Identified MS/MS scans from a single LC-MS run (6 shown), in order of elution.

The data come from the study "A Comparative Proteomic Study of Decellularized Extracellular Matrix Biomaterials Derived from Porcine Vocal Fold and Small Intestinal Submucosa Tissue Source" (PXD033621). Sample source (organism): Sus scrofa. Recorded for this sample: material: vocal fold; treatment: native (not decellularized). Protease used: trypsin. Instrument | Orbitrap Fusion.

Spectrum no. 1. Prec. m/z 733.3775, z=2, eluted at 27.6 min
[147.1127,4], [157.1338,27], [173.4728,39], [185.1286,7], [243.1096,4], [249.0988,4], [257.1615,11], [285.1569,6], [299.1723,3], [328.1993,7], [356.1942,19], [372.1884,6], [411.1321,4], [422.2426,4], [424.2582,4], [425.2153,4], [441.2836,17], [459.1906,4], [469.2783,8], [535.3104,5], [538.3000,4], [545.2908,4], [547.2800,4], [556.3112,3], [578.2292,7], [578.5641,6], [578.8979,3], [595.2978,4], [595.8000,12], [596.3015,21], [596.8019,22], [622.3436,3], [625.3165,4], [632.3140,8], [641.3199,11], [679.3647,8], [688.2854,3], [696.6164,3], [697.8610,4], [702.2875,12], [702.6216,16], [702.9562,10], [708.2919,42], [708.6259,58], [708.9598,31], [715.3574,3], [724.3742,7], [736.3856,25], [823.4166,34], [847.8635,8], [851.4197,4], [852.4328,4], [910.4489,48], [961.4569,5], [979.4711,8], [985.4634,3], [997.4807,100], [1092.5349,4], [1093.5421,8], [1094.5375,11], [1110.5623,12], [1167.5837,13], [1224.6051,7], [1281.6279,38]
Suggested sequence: AIGGGLSSSGGSSSTIK, 0.99
Mods: none | Precursor mass error: -1.1 ppm | Bonds covered: 13 of 16 | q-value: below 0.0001 | Precursor neutral mass: 1464.740 Da
Assignments:
y1 147.1127
a2 157.1338
b2 185.1286
internal IGGG 285.1569
b4 299.1723
a5 328.1993
b5 356.1942
a6 441.2836
b6 469.2783
y5 535.3104
b7-H2O 538.3000
y12-NH3^2+ 547.2800
b7 556.3112
y6 622.3436
y15-H2O^2+ 632.3140
y15^2+ 641.3199
y7 679.3647
y16^2+ 697.8610
p-H2O^2+ 724.3742
y8 736.3856
y9 823.4166
y10 910.4489
y11-H2O 979.4711
y11 997.4807
y12-NH3 1093.5421
y12-NH3 isotope 1094.5375
y12 1110.5623
y13 1167.5837
y14 1224.6051
y15 1281.6279

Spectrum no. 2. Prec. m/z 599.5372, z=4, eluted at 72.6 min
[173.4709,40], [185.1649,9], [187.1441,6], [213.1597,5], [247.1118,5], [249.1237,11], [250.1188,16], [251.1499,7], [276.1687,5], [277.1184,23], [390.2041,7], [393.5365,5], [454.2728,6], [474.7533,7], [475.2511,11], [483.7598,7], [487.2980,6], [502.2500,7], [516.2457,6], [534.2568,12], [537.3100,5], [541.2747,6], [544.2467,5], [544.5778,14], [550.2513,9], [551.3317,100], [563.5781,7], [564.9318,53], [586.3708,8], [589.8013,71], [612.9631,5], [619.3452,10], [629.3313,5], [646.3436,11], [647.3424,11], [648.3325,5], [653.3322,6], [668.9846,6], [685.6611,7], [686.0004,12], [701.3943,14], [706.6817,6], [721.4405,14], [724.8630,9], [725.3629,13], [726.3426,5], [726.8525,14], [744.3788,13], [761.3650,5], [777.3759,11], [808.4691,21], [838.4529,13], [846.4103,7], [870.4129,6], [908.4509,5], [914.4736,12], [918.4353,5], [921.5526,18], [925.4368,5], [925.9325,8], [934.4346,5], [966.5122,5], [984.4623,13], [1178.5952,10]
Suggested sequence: NYLHQWTC(cm)LPDQHDVIQAR, 0.99
Mods: carboxymethylation on C8 | Precursor mass error: +0.9 ppm | Bonds covered: 14 of 18 | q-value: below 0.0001 | Precursor neutral mass: 2394.120 Da
Assignments:
a2 250.1188
y10^3+ 393.5365
y8-H2O^2+ 474.7533
y8-NH3^2+ 475.2511
y8^2+ 483.7598
y4 487.2980
y9^2+ 541.2747
y5 586.3708
y10^2+ 589.8013
y11^2+ 646.3436
y16^3+ 668.9846
y6 701.3943
y17^3+ 706.6817
y12^2+ 726.8525
y13^2+ 777.3759
y7 838.4529
y14^2+ 870.4129
b7-H2O 925.4368
y15-NH3^2+ 925.9325
y15^2+ 934.4346
y8 966.5122
y10 1178.5952

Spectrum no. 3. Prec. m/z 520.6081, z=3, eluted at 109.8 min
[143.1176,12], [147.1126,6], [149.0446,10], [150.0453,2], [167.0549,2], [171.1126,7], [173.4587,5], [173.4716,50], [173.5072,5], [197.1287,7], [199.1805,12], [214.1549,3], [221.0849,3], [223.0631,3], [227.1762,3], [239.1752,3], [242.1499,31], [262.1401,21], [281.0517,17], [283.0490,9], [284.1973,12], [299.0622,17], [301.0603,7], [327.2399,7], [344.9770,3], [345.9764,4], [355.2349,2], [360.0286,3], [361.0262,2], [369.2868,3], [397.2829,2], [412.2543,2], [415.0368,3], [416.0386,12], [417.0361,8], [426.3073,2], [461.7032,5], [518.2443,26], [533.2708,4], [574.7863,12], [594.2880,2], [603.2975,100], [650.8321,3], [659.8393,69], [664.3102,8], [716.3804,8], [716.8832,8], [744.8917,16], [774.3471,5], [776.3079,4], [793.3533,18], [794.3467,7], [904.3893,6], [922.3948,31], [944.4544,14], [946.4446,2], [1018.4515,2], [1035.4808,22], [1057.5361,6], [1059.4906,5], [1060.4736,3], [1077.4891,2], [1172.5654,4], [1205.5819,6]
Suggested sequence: AGLLGLLEEMRDDK, 0.99
Mods: none | Precursor mass error: -0.0 ppm | Bonds covered: 12 of 13 | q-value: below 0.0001 | Precursor neutral mass: 1558.802 Da
Assignments:
internal GL-CO 143.1176
y1 147.1126
internal GL 171.1126
internal LL-CO 199.1805
a3 214.1549
internal LL 227.1762
b3 242.1499
y2 262.1401
internal GLL 284.1973
a4 327.2399
b4 355.2349
internal LLGL 397.2829
b5 412.2543
y7^2+ 461.7032
y8^2+ 518.2443
y4 533.2708
y9^2+ 574.7863
y10-H2O^2+ 594.2880
y10^2+ 603.2975
y11-H2O^2+ 650.8321
y11^2+ 659.8393
y5 664.3102
y12^2+ 716.3804
y12^2+ isotope 716.8832
y13^2+ 744.8917
y6 793.3533
y7-H2O 904.3893
y7 922.3948
y8-NH3 1018.4515
y8 1035.4808
y10 1205.5819

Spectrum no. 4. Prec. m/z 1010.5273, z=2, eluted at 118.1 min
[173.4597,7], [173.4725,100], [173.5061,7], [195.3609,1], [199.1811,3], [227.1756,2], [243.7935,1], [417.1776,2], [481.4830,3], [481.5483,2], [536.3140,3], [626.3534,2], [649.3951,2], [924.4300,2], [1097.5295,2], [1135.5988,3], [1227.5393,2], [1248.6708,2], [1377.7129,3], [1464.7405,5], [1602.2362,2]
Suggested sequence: LINSQSELEDEILFLEK, 0.90
Mods: none | Precursor mass error: -0.6 ppm | Bonds covered: 7 of 16 | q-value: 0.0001 | Precursor neutral mass: 2019.040 Da
Assignments:
a2 199.1811
b2 227.1756
y4 536.3140
y5 649.3951
y9 1135.5988
y10 1248.6708
y11 1377.7129
y12 1464.7405

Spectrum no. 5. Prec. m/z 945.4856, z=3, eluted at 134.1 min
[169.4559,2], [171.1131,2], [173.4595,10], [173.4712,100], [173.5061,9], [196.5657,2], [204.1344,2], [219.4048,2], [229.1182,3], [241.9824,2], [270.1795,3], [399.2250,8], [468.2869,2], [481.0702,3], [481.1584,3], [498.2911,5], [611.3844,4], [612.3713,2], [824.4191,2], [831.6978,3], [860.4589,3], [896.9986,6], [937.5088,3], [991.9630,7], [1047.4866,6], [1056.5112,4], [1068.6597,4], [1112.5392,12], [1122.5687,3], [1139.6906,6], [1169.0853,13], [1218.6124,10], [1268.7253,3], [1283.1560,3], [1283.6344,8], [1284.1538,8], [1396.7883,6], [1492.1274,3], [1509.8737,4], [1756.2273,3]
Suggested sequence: GLVEVIIQNLTEDDKGSYTAQLQDGK, 0.90
Mods: none | Precursor mass error: +0.2 ppm | Bonds covered: 8 of 25 | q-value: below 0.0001 | Precursor neutral mass: 2833.435 Da
Assignments:
b2 171.1131
y2 204.1344
b3 270.1795
b4 399.2250
b5 498.2911
b6 611.3844
y8 860.4589
y18^2+ 991.9630
y19-NH3^2+ 1047.4866
y20^2+ 1112.5392
y21^2+ 1169.0853
y22^2+ 1218.6124
y23^2+ 1283.1560

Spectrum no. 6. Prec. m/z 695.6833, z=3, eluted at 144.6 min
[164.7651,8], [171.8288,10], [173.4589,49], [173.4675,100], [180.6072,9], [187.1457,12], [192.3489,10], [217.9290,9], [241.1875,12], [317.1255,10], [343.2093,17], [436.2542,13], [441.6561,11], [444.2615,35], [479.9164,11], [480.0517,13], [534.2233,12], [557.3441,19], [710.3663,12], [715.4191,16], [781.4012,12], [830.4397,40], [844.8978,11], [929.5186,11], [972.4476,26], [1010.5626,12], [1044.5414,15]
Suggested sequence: (ac)-AAPGPALC(cm)LFDVDGTLTAPR, 0.90
Mods: acetylation on the N-terminus and carboxymethylation on C8 | Precursor mass error: +1.5 ppm | Bonds covered: 7 of 19 | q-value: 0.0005 | Precursor neutral mass: 2084.028 Da
Assignments:
y3 343.2093
y4 444.2615
y5 557.3441
y7 715.4191
y14-NH3^2+ 781.4012
y8 830.4397
y9 929.5186
y10 1044.5414